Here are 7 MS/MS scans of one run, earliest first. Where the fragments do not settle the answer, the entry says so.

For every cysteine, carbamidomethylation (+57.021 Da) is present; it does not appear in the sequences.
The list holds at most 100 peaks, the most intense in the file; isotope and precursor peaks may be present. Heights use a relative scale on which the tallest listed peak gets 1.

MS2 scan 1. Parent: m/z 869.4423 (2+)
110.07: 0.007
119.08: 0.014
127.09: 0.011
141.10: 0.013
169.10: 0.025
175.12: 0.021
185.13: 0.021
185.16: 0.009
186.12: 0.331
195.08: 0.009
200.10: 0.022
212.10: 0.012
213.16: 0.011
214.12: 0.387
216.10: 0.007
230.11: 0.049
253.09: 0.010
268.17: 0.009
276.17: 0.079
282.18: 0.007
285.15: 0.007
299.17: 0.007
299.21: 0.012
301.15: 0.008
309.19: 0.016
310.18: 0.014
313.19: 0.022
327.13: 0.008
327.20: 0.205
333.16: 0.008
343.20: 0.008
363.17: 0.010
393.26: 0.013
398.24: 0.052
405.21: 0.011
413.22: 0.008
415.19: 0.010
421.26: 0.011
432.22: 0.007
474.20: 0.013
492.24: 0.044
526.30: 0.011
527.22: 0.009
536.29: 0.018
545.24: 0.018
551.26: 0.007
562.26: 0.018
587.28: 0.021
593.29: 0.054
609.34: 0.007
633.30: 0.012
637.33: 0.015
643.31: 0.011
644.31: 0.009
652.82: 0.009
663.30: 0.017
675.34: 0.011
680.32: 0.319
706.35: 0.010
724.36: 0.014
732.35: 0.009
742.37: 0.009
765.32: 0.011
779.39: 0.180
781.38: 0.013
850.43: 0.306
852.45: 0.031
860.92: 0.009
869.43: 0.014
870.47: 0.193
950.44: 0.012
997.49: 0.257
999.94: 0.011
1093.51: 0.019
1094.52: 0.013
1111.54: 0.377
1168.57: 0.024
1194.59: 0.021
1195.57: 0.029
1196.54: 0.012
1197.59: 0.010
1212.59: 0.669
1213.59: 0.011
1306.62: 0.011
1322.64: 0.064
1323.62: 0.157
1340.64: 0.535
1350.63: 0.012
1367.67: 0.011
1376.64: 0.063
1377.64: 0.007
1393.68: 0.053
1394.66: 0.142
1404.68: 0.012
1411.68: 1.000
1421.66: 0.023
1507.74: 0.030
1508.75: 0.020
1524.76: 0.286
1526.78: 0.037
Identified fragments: 175.12 is y1 +R, 276.17 is y2 +T, 405.21 is y3 +E, 492.24 is y4 +S, 593.29 is y5 +T, 680.32 is y6 +S, 779.39 is y7 +V, 850.43 is y8 +A, 997.49 is y9 +F, 1111.54 is y10 +N, 1212.59 is y11 +T, 1340.64 is y12 +Q, 1411.68 is y13 +A, 706.35 is y13^2, 1524.76 is y14 +I, 214.12 is b2 +NV, 327.20 is b3 +I, 398.24 is b4 +A, 526.30 is b5 +Q, 1194.59 is y11-H2O, 1195.57 is y11-NH3, 1322.64 is y12-H2O, 1323.62 is y12-NH3, 1393.68 is y13-H2O, 1394.66 is y13-NH3, 1507.74 is y14-NH3, 309.19 is b3-H2O, 310.18 is b3-NH3, 609.34 is b6-H2O, 724.36 is b7-NH3, 186.12 is a2, 299.21 is a3, 185.13 is IA internal, 185.16 is VI-CO internal, 200.10 is AQ internal, 212.10 is QT-H2O internal, 213.16 is VI internal, 216.10 is TN internal, 230.11 is QT internal, 301.15 is AQT internal, 313.19 is IAQ internal, 333.16 is NFA internal, 415.19 is AQTN internal, 432.22 is NFAV internal, 1213.59 is y11 iso1, 1508.75 is y14-NH3 iso1
Proposed sequence: NVIAQTNFAVSTSETR, confident, 99%

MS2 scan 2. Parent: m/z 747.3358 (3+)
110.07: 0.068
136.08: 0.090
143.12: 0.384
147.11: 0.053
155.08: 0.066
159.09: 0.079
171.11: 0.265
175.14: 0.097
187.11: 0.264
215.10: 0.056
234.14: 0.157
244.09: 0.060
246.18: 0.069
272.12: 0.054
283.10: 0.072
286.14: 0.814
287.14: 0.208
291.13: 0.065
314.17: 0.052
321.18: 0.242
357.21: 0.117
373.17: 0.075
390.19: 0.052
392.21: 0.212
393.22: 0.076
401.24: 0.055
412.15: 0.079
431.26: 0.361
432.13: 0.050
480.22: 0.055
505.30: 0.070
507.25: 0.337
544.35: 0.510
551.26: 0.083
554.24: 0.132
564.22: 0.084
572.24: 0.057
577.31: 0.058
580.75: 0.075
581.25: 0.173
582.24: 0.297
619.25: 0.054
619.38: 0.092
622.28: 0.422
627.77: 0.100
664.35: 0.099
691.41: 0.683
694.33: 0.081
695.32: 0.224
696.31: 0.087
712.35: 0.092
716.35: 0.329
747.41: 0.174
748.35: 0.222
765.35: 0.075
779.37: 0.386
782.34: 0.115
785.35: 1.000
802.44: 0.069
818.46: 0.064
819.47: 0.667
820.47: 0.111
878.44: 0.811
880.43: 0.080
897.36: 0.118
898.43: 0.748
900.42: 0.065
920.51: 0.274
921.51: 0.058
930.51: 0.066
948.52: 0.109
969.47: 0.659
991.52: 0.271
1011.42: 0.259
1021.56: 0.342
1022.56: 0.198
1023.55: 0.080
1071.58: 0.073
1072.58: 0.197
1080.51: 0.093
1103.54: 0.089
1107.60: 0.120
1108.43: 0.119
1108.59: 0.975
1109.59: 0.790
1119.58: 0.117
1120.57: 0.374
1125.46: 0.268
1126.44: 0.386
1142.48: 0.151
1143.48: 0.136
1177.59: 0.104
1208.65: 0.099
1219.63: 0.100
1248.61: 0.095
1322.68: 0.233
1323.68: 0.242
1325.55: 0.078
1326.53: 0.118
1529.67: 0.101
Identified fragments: 147.11 is y1 +K, 234.14 is y2 +S, 321.18 is y3 +S, 507.25 is y4 +W, 622.28 is y5 +D, 785.35 is y6 +Y, 898.43 is y7 +L, 969.47 is y8 +A, 712.35 is b6, 581.25 is b5-H2O, 582.24 is b5-NH3, 291.13 is b5-H2O^2, 694.33 is b6-H2O, 695.32 is b6-NH3, 782.34 is b7-NH3, 897.36 is b8-NH3, 1011.42 is b9-NH3, 1125.46 is b10-H2O, 1126.44 is b10-NH3, 432.13 is SDND internal, 110.07 is Imm-H, 136.08 is Imm-Y, 159.09 is Imm-W
Proposed sequence: QADFHISDNDQALYDWSSK, confident, 99%

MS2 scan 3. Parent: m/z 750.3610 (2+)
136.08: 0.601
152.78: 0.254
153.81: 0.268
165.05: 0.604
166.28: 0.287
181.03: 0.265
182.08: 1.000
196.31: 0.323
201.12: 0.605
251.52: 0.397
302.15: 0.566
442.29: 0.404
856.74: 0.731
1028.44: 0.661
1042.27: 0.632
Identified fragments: 182.08 is y1 +Y, 1028.44 is y9, 302.15 is b3 +MGI, 136.08 is Imm-Y
Proposed sequence: MGILGIEM(ox)ESAGLY, possible, 60%

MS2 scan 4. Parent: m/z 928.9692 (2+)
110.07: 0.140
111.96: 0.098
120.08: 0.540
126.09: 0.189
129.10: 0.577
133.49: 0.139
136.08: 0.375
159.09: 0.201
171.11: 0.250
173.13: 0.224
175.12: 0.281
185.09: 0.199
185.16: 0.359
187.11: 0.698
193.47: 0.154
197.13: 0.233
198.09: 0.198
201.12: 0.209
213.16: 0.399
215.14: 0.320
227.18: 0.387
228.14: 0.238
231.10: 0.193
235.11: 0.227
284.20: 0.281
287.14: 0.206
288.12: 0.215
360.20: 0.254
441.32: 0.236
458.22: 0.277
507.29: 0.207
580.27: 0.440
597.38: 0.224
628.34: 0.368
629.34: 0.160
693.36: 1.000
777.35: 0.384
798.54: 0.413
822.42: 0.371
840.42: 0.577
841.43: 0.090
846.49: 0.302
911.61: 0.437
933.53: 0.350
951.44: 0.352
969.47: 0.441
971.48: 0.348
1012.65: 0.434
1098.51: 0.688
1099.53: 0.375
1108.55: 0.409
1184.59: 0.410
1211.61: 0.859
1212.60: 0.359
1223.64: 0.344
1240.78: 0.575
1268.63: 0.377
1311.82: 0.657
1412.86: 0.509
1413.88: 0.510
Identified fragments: 580.27 is b5, 693.36 is b6 +I, 840.42 is b7 +F, 969.47 is b8 +E, 1098.51 is b9 +E, 1211.61 is b10 +L, 1268.63 is b11 +G, 227.18 is y2-H2O, 284.20 is y3-H2O, 628.34 is y7-H2O, 822.42 is b7-H2O, 951.44 is b8-H2O, 228.14 is LGG internal, 288.12 is GTE internal, 110.07 is Imm-H, 120.08 is Imm-F, 629.34 is y7-H2O iso1, 841.43 is b7 iso1
Proposed sequence: EAIEHIFEELGGTEGLL, probable, 85%

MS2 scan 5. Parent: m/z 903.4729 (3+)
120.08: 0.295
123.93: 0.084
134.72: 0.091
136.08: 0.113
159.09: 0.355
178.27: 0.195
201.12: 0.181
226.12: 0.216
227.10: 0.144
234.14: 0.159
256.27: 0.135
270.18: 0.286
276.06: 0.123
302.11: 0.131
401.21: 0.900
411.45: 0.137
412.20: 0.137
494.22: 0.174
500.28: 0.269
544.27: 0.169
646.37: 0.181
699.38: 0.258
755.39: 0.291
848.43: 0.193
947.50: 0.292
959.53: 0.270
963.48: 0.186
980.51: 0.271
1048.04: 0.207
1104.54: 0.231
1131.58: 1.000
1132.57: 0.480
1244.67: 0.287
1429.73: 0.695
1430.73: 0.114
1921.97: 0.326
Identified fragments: 401.21 is y3 +PER, 500.28 is y4 +V, 699.38 is y6 +QA, 959.53 is y8 +FI, 1131.58 is y10 +GD, 1244.67 is y11 +L, 270.18 is b2 +VK(ac), 755.39 is b6, 980.51 is b8 +PQ, 963.48 is b8-NH3, 226.12 is QP internal, 227.10 is PE internal, 120.08 is Imm-F, 159.09 is Imm-W
Proposed sequence: VK(ac)LEDQPQWINALGDFIQAVPER, unlikely, 20%; or (ac)-VKLEDQPQWINALGDFIQAVPER, unlikely, 15%
The peaks do not settle the modification site.

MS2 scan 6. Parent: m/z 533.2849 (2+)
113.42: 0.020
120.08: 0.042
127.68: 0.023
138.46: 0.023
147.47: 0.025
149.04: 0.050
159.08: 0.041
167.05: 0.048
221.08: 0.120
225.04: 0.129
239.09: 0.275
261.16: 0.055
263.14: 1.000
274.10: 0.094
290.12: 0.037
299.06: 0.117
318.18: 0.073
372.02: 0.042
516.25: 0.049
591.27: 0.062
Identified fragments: 263.14 is y2 +PF, 159.08 is b2 +SA, 274.10 is b3 +D, 516.25 is b5-H2O, 261.16 is IF internal, 318.18 is FLG internal, 120.08 is Imm-F
Proposed sequence: SADIFLGVPF, possible, 50%

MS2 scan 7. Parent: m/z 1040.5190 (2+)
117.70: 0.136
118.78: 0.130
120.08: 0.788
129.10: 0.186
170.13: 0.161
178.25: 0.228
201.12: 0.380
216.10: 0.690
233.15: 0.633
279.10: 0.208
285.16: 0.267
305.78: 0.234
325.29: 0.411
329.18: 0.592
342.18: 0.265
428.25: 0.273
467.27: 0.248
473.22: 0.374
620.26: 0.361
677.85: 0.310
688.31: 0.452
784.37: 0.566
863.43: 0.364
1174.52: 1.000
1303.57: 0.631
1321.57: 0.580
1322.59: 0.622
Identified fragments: 233.15 is y2 +TL, 285.16 is b3 +GVQ, 342.18 is b4 +G, 473.22 is b5 +M, 688.31 is b7 +NT, 1174.52 is b11, 1321.57 is b12 +F, 784.37 is b8-NH3, 1303.57 is b12-H2O, 129.10 is a2, 201.12 is VT internal, 216.10 is NT internal, 329.18 is NTL internal, 120.08 is Imm-F
Proposed sequence: GVQGMNTLEEDFVSQLVTL, probable, 90%

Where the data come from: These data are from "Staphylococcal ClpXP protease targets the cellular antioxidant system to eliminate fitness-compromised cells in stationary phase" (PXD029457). Source organism: Staphylococcus aureus. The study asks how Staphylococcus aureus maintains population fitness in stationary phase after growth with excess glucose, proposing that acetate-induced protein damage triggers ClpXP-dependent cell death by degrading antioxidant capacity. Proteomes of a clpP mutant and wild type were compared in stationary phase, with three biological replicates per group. 100 µg protein reduced (DTT), alkylated (iodoacetamide), trypsin digested, C18 cleaned; 500 ng on 50 cm PepMap C18 nanoLC, 155 min gradient; Orbitrap Fusion Lumos DDA, HCD, MS1 120k, MS2 30k. The proteins underwent trypsin digestion. The instrument in this experiment was Orbitrap Fusion Lumos.